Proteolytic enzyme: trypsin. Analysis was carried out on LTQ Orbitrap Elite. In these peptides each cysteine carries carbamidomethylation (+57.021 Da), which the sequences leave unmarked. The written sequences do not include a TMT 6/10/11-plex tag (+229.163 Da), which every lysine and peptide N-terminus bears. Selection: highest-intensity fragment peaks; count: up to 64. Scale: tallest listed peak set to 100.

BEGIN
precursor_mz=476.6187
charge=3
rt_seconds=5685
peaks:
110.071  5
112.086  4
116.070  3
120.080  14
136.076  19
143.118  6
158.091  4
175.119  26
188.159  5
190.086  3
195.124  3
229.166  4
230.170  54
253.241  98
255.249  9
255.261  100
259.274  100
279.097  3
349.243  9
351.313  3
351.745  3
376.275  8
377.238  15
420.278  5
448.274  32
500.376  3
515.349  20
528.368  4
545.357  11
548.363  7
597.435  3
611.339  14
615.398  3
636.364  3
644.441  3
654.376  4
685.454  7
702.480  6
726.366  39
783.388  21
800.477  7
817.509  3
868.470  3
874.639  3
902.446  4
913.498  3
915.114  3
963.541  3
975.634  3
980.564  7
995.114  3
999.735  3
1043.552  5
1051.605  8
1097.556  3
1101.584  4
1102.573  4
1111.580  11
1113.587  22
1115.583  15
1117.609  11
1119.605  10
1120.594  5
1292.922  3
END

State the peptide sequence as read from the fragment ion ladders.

The precursor sits at m/z 476.6187 with charge 3+, so the neutral mass is 1426.834 Da.

Here is the y series, read from the C-terminus and starting from water plus a proton (19.018):
y1 175.119: +156.101 = R
y 702.480: +527.361 = a stretch that the mass alone does not identify
y 817.509: +115.029 = D
y 980.564: +163.055 = Y
y 1051.605: +71.041 = A
Last y -> MH+ (whole peptide): 376.24 = F with the terminal +229.16

Beginning at a proton (1.007), read the b ions from the N-terminus:
b1 377.238: +376.231 = F with the terminal +229.16
b2 448.274: +71.036 = A
b3 611.339: +163.065 = Y
b4 726.366: +115.027 = D
b5 783.388: +57.022 = G
Interval from the last b ion to the full peptide (MH+ less H2O): 626.44 = a stretch that the mass alone does not identify

Across the two ladders, b 783.388 to the complement of y 175.119: 470.34 = possibly K(+229.16) + L/I

That gives FAYDG<470.34>R; these steps do not settle the rest.

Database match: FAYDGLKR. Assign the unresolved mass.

470.34 Da is LK[+229.1629], whose residues add up to 470.342.
Whole peptide: calculated 1426.834 Da, measured 1426.834.

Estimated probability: 0.99
Assignments: 112.086 -> R-NH3 immonium | 120.080 -> F immonium | 136.076 -> Y immonium | 158.091 -> y1-NH3 | 175.119 -> y1 | 230.170 -> cleaved tag | 349.243 -> a1 | 351.745 -> y4(2+) | 377.238 -> b1 | 420.278 -> a2 | 448.274 -> b2 | 515.349 -> y2-NH3 | 528.368 -> int(GLK) | 611.339 -> b3 | 685.454 -> y4-NH3 | 702.480 -> y4 | 726.366 -> b4 | 783.388 -> b5 | 800.477 -> y5-NH3 | 817.509 -> y5 | 963.541 -> y6-NH3 | 980.564 -> y6 | 1051.605 -> y7